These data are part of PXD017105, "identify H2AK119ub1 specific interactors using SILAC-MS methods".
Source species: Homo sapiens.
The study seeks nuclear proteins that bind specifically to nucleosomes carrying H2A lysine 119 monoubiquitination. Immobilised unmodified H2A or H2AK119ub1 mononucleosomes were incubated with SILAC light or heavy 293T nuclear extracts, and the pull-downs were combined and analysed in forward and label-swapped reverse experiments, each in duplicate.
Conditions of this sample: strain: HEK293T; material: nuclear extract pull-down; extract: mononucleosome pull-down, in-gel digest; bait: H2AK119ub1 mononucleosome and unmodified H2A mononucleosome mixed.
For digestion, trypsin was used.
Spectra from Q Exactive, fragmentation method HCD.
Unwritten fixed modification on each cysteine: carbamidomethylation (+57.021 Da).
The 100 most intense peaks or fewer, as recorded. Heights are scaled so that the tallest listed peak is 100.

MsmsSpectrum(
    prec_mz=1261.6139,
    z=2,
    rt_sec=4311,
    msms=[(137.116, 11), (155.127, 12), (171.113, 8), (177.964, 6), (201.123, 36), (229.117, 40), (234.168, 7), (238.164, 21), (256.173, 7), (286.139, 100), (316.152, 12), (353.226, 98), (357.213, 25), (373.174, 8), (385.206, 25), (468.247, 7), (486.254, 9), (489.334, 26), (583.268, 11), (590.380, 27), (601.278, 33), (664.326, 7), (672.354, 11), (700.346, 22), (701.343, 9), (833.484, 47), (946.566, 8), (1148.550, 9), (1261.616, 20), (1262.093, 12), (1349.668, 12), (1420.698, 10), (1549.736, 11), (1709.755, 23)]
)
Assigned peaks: y1+ = 155.127 | y2+ = 256.173 | y3+ = 353.226 | y4+ = 489.334 | y5+ = 590.380 | y7+ = 833.484 | y8+ = 946.566 | y11+ = 1349.668 | y12+ = 1420.698 | y13+ = 1549.736 | b2+ = 229.117 | b3+ = 286.139 | b4+ = 385.206 | b5+ = 486.254 | b6+ = 601.278 | b7+ = 700.346 | y1-H2O+ = 137.116 | y2-H2O+ = 238.164 | b5-H2O+ = 468.247 | b6-H2O+ = 583.268 | a2+ = 201.123 | a4+ = 357.213 | a7+ = 672.354 | precursor++ = 1261.616 | internal LG = 171.113 | internal K(+8.01)P = 234.168 | b7+ 13C = 701.343
Best match: DLGVTDVLCEACDQLGWTK(+8.01)PTK(+8.01)
Match confidence: high, 99%
Could also be: none in contention
Calculated monoisotopic mass: 2521.2164 Da
Precursor error: -1.2 ppm
Intensity explained: 89%
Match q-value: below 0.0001
Protein's organism: Homo sapiens
Neutral mass: 2521.213 Da
Order not shown by the fragments: D1-L2, L8-C9, C12-Q14, G16-W17